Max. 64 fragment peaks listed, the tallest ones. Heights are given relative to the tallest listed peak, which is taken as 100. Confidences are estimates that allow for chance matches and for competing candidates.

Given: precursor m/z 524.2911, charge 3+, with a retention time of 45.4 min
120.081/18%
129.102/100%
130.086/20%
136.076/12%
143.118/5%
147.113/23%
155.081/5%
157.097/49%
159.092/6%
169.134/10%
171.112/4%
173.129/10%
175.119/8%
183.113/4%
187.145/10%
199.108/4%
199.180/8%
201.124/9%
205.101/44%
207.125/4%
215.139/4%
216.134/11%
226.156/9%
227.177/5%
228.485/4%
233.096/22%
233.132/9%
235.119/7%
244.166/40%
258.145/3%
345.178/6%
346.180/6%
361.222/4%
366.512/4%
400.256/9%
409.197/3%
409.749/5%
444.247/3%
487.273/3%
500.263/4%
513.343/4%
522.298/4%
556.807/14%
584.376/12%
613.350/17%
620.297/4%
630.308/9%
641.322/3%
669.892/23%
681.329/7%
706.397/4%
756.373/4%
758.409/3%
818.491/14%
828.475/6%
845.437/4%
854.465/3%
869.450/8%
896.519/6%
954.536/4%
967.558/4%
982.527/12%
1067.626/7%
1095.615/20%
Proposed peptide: TMLLLSRSPEAQPK (high)
Formula: C68H119N19O21S; Error: -2.2 ppm; Intensity explained: 45%; Bonds covered: 6 of 13; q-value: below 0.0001; From protein: Double-stranded RNA-specific adenosine deaminase (ADAR, P55265); Position in protein: 818-831; Measured neutral mass: 1569.851 Da
Annotation: 129.102 -> y1-H2O | 130.086 -> y1-NH3 | 147.113 -> y1 | 205.101 -> a2 | 226.156 -> y2-H2O | 233.096 -> b2 | 244.166 -> y2 | 346.180 -> b3 | 500.263 -> y9++ | 556.807 -> y10++ | 613.350 -> y11++ | 669.892 -> y12++

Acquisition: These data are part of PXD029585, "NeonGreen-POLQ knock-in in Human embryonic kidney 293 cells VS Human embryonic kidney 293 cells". Source organism: Homo sapiens. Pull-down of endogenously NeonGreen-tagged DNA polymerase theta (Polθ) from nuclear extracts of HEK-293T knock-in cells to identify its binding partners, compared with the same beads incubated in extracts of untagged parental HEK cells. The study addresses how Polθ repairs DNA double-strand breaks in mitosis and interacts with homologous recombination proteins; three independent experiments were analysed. Cleaved with trypsin. Instrument: Orbitrap Exploris 480, HCD.